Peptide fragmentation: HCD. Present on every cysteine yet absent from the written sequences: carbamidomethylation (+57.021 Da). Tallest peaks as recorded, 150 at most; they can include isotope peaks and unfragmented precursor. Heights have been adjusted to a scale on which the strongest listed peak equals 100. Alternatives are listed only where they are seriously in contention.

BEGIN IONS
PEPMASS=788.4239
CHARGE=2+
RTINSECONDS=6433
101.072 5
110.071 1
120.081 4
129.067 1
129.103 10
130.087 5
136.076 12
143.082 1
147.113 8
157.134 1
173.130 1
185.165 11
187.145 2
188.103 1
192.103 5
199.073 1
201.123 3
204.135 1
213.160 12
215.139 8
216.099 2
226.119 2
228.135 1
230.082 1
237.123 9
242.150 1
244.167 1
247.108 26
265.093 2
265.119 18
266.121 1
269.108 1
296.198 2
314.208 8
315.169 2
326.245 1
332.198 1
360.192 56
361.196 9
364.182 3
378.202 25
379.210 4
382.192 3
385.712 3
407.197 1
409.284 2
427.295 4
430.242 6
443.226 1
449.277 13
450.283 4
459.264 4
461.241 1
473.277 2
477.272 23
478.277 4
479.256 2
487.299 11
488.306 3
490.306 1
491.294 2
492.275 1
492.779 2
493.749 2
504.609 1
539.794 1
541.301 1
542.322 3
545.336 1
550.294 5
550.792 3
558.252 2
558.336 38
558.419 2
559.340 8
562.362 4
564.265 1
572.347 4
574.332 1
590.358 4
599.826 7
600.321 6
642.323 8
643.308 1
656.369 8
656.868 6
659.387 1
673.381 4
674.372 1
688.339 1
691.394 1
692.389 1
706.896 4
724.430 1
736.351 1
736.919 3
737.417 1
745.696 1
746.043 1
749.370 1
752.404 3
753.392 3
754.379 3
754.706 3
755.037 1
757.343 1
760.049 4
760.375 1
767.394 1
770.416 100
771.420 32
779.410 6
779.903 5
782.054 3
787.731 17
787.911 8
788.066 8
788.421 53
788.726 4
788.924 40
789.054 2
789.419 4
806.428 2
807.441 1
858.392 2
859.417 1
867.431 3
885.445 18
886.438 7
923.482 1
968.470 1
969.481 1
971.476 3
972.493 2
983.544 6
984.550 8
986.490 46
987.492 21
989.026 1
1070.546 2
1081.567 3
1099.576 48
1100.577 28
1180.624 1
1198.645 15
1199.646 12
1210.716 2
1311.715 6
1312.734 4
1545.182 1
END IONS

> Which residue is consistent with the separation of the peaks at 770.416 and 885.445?
The residue matching the gap of 115.029 is aspartate (D), residue mass 115.027.

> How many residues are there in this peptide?
Number of residues: 14.

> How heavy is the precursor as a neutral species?
Mass (neutral) 1574.833 Da, computed as (m/z − 1.00728) × 2.

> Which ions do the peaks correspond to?
147.113  y1
487.299  y4
558.336  y5
770.416  y7
385.712  y7^2+
885.445  y8
443.226  y8^2+
986.490  y9
493.749  y9^2+
1099.576  y10
550.294  y10^2+
1198.645  y11
599.826  y11^2+
656.369  y12^2+
706.896  y13^2+
265.119  b2
378.202  b3
477.272  b4
590.358  b5
806.428  b7
129.103  y1-18
130.087  y1-17
752.404  y7-18
753.392  y7-17
867.431  y8-18
1081.567  y10-18
1180.624  y11-18
247.108  b2-18
360.192  b3-18
459.264  b4-18
572.347  b5-18
237.123  a2
449.277  a4
562.362  a5
788.421  prec^2+
185.165  internal LV-28
187.145  internal TL-28
213.160  internal LV
215.139  internal TL
296.198  internal TLV-18
314.208  internal TLV
326.245  internal LVL
427.295  internal TLVL
136.076  immonium Y
266.121  b2 isotope
361.196  b3-18 isotope
450.283  a4 isotope
478.277  b4 isotope
488.306  y4 isotope
550.792  y10^2+ isotope
559.340  y5 isotope
656.868  y12^2+ isotope
771.420  y7 isotope
788.924  prec^2+ isotope
789.419  prec^2+ 2nd isotope
987.492  y9 isotope
1100.577  y10 isotope
1199.646  y11 isotope

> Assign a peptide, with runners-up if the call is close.
YTLVLTDPDAPSRK
Chance of being right: 99%
Other candidates: none

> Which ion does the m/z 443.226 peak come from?
Peak m/z 443.226 -> y8^2+: the last 8 residues (DPDAPSRK), charge 2+.

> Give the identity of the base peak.
The signal at m/z 770.416 corresponds to y7, namely the last 7 residues (PDAPSRK), charge 1+.